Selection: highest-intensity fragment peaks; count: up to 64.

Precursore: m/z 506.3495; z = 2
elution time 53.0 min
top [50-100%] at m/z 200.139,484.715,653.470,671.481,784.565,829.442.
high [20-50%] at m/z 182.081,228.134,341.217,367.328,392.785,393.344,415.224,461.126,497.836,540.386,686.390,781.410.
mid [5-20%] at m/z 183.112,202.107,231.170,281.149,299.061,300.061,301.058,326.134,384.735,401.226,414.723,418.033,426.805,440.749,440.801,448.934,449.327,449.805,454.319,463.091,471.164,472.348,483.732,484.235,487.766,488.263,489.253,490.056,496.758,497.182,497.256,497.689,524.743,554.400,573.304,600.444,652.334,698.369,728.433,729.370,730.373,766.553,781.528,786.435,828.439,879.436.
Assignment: NIIAKKIVL - 0.99
Formula: C48H90N12O11 | Monoisotopic mass: 1010.6852 Da | Error: -0.7 ppm | Cleavages seen: 7 of 8 | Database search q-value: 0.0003 | Taxon: Homo sapiens | Precursor neutral mass: 1010.684 Da
Fragment matches: 231.170 (y2+); 472.348 (y4+); 600.444 (y5+); 671.481 (y6+); 784.565 (y7+); 392.785 (y7++); 449.327 (y8++); 228.134 (b2+); 341.217 (b3+); 781.528 (b7+); 440.801 (b8++); 200.139 (a2+); 497.836 (p-NH3++)
Probable co-eluting peptide: MVKDVIGSY [z=2] - 182.081 (y1+); 326.134 (y3+); 573.304 (b5+); 686.390 (b6+); 781.410 (y7+)

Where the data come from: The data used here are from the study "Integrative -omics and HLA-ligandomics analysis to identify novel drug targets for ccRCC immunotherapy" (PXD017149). This one is from Homo sapiens. Digestion protocol: none (no protease). Tandem mass spectra were obtained on LTQ Orbitrap by means of CID fragmentation.